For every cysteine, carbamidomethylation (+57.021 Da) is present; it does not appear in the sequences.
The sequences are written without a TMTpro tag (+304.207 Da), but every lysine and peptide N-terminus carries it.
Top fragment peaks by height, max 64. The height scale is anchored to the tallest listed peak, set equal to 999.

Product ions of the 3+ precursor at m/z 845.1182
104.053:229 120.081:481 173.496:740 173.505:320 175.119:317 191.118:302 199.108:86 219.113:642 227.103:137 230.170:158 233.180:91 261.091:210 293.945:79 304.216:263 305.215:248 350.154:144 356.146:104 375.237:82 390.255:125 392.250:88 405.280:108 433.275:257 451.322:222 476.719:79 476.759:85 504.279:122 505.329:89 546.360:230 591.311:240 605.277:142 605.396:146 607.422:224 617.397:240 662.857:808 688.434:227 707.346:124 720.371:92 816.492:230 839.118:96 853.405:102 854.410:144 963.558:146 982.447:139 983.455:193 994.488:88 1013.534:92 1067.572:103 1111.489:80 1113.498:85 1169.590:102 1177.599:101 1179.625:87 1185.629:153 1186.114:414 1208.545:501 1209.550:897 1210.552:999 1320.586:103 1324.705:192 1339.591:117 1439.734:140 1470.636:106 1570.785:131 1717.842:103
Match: QLAAQFMN(+0.98)GSLSEEDKR
Confidence in the match: fairly confident
Modified residues: deamidation on N8
Explained intensity: 36%
Backbone bonds with an ion: 11 of 16
Protein: BH3-interacting domain death agonist (Bid, P70444)
Location: 108-124
Taxon: Mus musculus
Observed mass: 2532.333 Da
Residues the ladder does not order: G9-L11, S12-D15
Peak assignments:
- 104.053: M immonium
- 120.081: F immonium
- 175.119: y1
- 304.216: y2++
- 305.215: whole tag
- 405.280: a1
- 433.275: b1
- 546.360: b2
- 607.422: y2
- 617.397: b3
- 662.857: y9++
- 688.434: b4
- 720.371: y10++
- 816.492: b5
- 839.118: precursor-H2O+++
- 963.558: b6
- 994.488: y15++
- 1067.572: y6
- 1324.705: y9
- 1439.734: y10
- 1570.785: y11
- 1717.842: y12

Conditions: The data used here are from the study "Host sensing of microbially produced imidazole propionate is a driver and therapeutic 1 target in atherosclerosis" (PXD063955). Sampled organism(s): Mus musculus. Proteolytic enzyme: trypsin. Measured on Orbitrap Fusion (HCD).